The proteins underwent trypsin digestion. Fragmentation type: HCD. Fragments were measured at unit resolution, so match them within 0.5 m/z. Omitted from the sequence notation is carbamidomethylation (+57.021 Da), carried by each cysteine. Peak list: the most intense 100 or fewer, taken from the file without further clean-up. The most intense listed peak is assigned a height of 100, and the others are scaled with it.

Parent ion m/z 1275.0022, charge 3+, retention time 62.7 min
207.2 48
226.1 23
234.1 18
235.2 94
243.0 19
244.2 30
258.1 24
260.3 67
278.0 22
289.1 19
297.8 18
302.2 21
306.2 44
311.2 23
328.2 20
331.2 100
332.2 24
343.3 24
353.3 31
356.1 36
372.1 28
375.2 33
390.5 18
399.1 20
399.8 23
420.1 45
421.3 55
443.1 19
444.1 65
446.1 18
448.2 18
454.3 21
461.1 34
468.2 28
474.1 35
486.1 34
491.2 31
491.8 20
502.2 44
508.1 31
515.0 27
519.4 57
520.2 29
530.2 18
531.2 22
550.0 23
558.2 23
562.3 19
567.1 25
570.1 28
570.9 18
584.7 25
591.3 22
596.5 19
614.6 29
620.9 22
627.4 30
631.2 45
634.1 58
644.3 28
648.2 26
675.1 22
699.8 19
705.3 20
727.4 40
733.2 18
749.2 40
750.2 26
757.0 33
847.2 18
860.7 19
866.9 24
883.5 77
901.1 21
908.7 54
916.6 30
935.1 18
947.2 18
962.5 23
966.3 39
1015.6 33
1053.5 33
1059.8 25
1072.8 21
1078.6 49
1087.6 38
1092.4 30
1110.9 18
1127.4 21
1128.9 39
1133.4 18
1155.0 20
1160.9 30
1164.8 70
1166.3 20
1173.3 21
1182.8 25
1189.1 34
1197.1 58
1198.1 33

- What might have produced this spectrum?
  YAANVETPLLILHGERDDRCPIEQAEQLFIALK (very high, 99%)

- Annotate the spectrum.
  207.2: a2+, 235.2: b2+, 260.3: y2+, 306.2: b3+, 331.2: y3+, 420.1: b4+, 444.1: y4+, 519.4: b5+, 591.3: y5+, 648.2: b6+, 749.2: b7+, 908.7: y15++, 947.2: b17++, 966.3: y16++, 1078.6: b28+++, 1166.3: y19++, 1197.1: y31+++

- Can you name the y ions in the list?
  y2, y3, y4, y5, y15, y16, y19 and y31.

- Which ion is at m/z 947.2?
  m/z 947.2 is due to b17++, that is, the first 17 residues (YAANVETPLLILHGERD), charge 2+.

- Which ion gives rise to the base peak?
  m/z 331.2 is y3+: the last 3 residues (ALK), charge 1+.

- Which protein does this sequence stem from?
  Uncharacterized peptidase YuxL (yuxL, P39839), residues 583 to 615.